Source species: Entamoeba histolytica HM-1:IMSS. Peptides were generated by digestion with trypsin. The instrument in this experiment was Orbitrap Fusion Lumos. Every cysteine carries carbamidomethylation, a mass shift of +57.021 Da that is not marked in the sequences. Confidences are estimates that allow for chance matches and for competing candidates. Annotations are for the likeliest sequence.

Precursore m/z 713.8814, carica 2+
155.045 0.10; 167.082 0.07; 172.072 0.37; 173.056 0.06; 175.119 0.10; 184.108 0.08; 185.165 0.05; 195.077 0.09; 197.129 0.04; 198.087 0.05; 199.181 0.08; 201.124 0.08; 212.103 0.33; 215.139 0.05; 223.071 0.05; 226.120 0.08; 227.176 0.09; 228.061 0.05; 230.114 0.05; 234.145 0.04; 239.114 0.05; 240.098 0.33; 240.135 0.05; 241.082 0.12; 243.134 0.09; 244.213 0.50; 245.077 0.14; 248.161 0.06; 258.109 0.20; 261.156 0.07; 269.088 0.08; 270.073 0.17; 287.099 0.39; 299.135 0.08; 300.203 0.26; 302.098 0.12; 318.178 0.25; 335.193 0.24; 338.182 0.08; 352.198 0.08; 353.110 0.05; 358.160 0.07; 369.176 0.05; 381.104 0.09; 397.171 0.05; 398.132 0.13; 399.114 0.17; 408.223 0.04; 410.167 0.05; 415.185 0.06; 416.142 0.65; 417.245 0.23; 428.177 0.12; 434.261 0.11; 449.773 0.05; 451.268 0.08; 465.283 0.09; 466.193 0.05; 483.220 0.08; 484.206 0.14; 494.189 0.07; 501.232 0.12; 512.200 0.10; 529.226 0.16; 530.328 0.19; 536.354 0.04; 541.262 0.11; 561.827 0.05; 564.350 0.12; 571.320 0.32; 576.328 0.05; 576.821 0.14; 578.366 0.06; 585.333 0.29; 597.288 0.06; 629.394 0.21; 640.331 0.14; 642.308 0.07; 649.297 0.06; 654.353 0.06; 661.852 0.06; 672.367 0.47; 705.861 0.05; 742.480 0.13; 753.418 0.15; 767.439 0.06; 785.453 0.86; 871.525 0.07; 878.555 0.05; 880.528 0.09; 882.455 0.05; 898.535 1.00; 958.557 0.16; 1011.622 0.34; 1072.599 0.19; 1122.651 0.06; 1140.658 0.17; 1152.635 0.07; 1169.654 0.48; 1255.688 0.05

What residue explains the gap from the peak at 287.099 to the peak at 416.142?
The two peaks differ by 129.043; this matches glutamate (E), residue mass 129.043.

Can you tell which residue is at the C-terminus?
K, lysine.

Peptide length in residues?
Residues: 13.

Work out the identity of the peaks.
248.161 -> y2 +TK | 335.193 -> y3 +S | 434.261 -> y4 +V | 571.320 -> y5 +H | 672.367 -> y6 +T | 785.453 -> y7 +L | 898.535 -> y8 +I | 449.773 -> y8++ | 1011.622 -> y9 +I | 1140.658 -> y10 +E | 1255.688 -> y11 +D | 172.072 -> b2 +NG | 287.099 -> b3 +D | 416.142 -> b4 +E | 529.226 -> b5 +I | 642.308 -> b6 +I | 654.353 -> y6-H2O | 767.439 -> y7-H2O | 880.528 -> y8-H2O | 1122.651 -> y10-H2O | 561.827 -> y10-H2O++ | 155.045 -> b2-NH3 | 269.088 -> b3-H2O | 270.073 -> b3-NH3 | 398.132 -> b4-H2O | 399.114 -> b4-NH3 | 512.200 -> b5-NH3 | 501.232 -> a5 | 173.056 -> internal-GD | 197.129 -> internal-LT-H2O | 199.181 -> internal-II-CO | 215.139 -> internal-LT | 227.176 -> internal-II | 239.114 -> internal-TH | 243.134 -> internal-EI | 245.077 -> internal-DE | 302.098 -> internal-GDE | 338.182 -> internal-THV | 352.198 -> internal-LTH | 358.160 -> internal-DEI | 415.185 -> internal-GDEI | 451.268 -> internal-LTHV | 465.283 -> internal-ILTH

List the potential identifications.
NGDEIILTHVSTK 99%

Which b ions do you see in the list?
b2, b3, b4, b5 and b6.

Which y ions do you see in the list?
y2, y3, y4, y5, y6, y7, y8, y9, y10 and y11.

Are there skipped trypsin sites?
No, none.

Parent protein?
MIR domain protein (EHI_100480, C4M0T6), residues 96 to 108.